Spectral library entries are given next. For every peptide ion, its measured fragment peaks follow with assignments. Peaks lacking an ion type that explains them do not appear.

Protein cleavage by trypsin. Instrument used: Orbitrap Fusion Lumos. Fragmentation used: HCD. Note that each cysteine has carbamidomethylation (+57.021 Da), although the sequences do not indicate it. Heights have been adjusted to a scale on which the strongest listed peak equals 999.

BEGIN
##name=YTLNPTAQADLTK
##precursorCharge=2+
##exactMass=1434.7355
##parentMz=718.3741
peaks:
#1 129.103 [107] (y1-H2O+)
#2 130.087 [42] (y1-NH3+)
#3 136.076 [408] (imm. Y)
#4 147.113 [92] (y1+)
#5 171.113 [87] (int PT-CO)
#6 181.098 [29] (int PT-H2O)
#7 187.145 [113] (int TL-CO)
#8 197.129 [46] (int TL-H2O)
#9 199.108 [56] (int PT)
#10 200.140 [71] (int LN-CO)
#11 215.140 [86] (int TL)
#12 228.135 [154] (int LN)
#13 237.124 [413] (a2+)
#14 247.109 [407] (b2-H2O+)
#15 248.162 [91] (y2+)
#16 265.119 [390] (b2+)
#17 313.152 [52] (int NPT)
#18 329.183 [85] (y6-H2O++)
#19 360.193 [337] (b3-H2O+)
#20 361.246 [68] (y3+)
#21 398.205 [50] (int PTAQ)
#22 464.252 [48] (a4+)
#23 469.243 [33] (int PTAQA)
#24 472.758 [310] (y9++)
#25 475.222 [32] (b4-NH3+)
#26 476.274 [81] (y4+)
#27 492.247 [94] (b4+)
#28 529.780 [34] (y10++)
#29 547.311 [118] (y5+)
#30 584.270 [108] (int PTAQAD)
#31 658.345 [38] (y6-NH3+)
#32 675.369 [116] (y6+)
#33 746.407 [170] (y7+)
#34 847.455 [134] (y8+)
#35 926.497 [79] (y9-H2O+)
#36 944.508 [999] (y9+)
#37 1041.530 [33] (y10-NH3+)
#38 1058.551 [238] (y10+)
#39 1171.635 [96] (y11+)
END
Posterior probability: 0.99